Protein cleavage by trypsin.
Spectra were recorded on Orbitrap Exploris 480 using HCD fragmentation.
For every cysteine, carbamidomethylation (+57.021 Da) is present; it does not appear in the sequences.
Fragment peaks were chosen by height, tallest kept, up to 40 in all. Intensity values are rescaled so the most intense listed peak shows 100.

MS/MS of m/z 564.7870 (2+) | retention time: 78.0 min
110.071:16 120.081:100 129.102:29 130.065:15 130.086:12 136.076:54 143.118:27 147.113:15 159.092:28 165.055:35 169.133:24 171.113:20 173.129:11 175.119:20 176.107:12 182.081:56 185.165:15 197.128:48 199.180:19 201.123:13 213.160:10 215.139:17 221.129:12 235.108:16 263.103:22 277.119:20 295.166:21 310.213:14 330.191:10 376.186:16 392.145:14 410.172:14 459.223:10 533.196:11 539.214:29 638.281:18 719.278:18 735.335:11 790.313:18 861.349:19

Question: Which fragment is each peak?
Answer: [(182.081, "y1 +Y"), (295.166, "y2 +L"), (263.103, "b2 +FD"), (410.172, "b3 +F"), (539.214, "b4 +E"), (638.281, "b5 +V"), (735.335, "b6 +P"), (235.108, "a2"), (310.213, "int PVL"), (376.186, "int FEV"), (392.145, "int DFE"), (120.081, "F immonium"), (136.076, "Y immonium")]

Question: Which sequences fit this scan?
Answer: FDFEVPVLY
Match confidence: 0.99

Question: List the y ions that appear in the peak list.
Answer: y1 and y2.

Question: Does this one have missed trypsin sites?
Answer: No, none.

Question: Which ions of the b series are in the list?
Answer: b2, b3, b4, b5 and b6.

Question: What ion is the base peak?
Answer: For m/z 120.081, the assignment is F immonium: the immonium ion of phenylalanine.